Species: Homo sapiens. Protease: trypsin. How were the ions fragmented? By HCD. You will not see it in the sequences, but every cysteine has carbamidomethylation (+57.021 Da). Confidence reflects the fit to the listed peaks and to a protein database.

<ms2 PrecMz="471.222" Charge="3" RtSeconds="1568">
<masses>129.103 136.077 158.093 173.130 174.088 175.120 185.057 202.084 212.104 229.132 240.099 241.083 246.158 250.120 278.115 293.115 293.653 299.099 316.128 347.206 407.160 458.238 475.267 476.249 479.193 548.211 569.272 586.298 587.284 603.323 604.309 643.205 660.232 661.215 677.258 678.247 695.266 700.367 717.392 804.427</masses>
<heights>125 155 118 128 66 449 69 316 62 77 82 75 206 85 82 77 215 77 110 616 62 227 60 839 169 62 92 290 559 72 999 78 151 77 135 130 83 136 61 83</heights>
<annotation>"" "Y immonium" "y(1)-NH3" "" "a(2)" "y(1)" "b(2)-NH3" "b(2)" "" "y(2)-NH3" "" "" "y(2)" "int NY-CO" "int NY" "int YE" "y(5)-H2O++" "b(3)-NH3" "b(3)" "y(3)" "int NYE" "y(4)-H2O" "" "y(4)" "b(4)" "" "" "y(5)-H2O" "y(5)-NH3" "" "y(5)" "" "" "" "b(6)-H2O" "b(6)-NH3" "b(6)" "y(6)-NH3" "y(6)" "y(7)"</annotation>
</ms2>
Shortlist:
  NSNYESIQQ[Deamidated]TAR (strong)
Modified residues: deamidation on Q9; Elemental formula: C57H90N18O24; Explained intensity: 86%; Cleavages seen: 10 of 11; From protein: Protein phosphatase PTC7 homolog (PPTC7, Q8NI37); Precursor neutral mass: 1410.644 Da